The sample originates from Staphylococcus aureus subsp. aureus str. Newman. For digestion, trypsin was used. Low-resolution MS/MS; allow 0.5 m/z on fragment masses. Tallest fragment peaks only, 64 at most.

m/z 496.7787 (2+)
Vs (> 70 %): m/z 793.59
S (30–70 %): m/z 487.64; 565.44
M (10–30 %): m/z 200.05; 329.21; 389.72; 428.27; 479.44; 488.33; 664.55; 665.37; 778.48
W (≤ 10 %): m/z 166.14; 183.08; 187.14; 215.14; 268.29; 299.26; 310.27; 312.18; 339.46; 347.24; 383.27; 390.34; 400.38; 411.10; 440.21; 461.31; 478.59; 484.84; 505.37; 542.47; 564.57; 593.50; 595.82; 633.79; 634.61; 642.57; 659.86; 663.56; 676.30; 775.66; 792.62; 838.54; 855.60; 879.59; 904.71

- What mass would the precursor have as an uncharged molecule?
  Take the m/z, subtract 1.00728, multiply what remains by 2, and you get 991.543 Da.

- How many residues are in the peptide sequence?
  It has 9 residues.

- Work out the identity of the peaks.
  268.29 y2 +IK(+8), 565.44 y5 +PEA, 664.55 y6 +V, 793.59 y7 +E, 461.31 y8^2 +Q, 200.05 b2 +AQ, 329.21 b3 +E, 428.27 b4 +V, 838.54 b8, 775.66 y7-H2O, 904.71 y8-NH3, 183.08 b2-NH3, 312.18 b3-NH3, 487.64 p-H2O^2, 665.37 y6+i

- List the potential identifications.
  AQEVPEAIK(+8)
Confidence: 99%

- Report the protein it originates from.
  Small ribosomal subunit protein uS5 (rpsE, A6QJ75), residues 53 to 61.

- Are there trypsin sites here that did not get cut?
  Missed sites: 0.

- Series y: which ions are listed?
  y2, y5, y6, y7 and y8.

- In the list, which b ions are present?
  b2, b3, b4 and b8.